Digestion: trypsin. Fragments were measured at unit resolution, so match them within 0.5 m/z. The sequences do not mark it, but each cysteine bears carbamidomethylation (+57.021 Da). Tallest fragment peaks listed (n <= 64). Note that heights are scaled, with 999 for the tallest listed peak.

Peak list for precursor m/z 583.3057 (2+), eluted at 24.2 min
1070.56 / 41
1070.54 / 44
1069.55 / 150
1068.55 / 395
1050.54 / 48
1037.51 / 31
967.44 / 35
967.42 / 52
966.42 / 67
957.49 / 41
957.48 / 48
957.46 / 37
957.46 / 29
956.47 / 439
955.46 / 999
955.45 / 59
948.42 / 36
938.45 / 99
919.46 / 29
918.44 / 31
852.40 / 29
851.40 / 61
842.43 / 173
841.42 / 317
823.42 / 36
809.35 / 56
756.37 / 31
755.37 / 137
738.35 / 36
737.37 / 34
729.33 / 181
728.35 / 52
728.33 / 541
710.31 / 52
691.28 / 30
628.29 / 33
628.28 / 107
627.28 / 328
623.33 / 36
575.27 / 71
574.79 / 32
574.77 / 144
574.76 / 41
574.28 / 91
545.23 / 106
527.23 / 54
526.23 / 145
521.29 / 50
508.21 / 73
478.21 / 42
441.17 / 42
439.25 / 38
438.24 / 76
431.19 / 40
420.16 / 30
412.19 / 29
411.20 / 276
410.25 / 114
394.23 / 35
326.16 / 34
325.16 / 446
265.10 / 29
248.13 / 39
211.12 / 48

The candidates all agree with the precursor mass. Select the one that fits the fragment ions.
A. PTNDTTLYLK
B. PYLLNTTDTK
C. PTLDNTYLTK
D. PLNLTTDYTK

(D)
Matched fragment ions of the b and y series: 3 for A, 3 for B, 4 for C and 14 for D.

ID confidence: 99%
Ion assignments: 211.12: b2 | 248.13: y2 | 325.16: b3 | 394.23: y3-NH3 | 410.25: a4 | 411.20: y3 | 412.19: y3 iso1 | 420.16: b4-H2O | 438.24: b4 | 478.21: y8++ | 508.21: y4-H2O | 521.29: b5-H2O | 526.23: y4 | 527.23: y4 iso1 | 574.28: parent-H2O++ | 623.33: b6-NH3 | 627.28: y5 | 628.28: y5 iso1 | 710.31: y6-H2O | 728.33: y6 | 737.37: b7-H2O | 738.35: b7-NH3 | 755.37: b7 | 756.37: b7 iso1 | 823.42: y7-H2O | 841.42: y7 | 842.43: y7 iso1 | 918.44: b8 | 938.45: y8-NH3 | 955.46: y8 | 956.47: y8 iso1 | 1050.54: y9-H2O | 1068.55: y9 | 1069.55: y9 iso1